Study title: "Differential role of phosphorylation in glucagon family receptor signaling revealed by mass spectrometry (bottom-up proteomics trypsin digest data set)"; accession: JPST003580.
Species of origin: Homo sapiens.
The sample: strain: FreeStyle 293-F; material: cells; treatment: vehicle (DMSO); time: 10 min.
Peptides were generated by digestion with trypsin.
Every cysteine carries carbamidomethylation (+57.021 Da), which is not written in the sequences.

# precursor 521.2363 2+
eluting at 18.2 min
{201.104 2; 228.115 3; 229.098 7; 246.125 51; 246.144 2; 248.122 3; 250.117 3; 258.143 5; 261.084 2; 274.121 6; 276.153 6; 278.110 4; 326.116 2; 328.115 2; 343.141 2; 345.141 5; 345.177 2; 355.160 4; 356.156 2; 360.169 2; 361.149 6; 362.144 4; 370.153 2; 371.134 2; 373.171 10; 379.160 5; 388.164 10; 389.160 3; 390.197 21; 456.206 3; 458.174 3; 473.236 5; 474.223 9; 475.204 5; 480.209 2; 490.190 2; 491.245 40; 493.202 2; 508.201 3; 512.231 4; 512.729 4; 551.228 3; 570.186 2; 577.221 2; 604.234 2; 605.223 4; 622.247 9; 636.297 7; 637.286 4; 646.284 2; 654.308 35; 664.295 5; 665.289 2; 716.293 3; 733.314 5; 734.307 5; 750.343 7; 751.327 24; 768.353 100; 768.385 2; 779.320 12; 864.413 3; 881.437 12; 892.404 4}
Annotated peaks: 276.153 y2; 390.197 y3; 491.245 y4; 246.125 y4++; 654.308 y5; 768.353 y6; 881.437 y7; 274.121 b2; 388.164 b3; 551.228 b4; 258.143 y2-H2O; 373.171 y3-NH3; 473.236 y4-H2O; 474.223 y4-NH3; 636.297 y5-H2O; 637.286 y5-NH3; 750.343 y6-H2O; 751.327 y6-NH3; 864.413 y7-NH3; 370.153 b3-H2O; 371.134 b3-NH3; 360.169 a3; 512.231 prec-H2O++; 345.141 internal-TNE; 361.149 internal-NYT-H2O; 379.160 internal-NYT; 493.202 internal-NYTN; 508.201 internal-YTNE; 512.729 prec-H2O++ isotope
Putative IDs: {"CINYTNEK": "99%"}
PTMs: only the fixed ones
Precursor mass error: -1.6 ppm
Intensity explained: 76%
Bonds covered: 6 of 7
Cleavage: one end was not made by the enzyme
Residues whose order the peaks leave open: E7-K8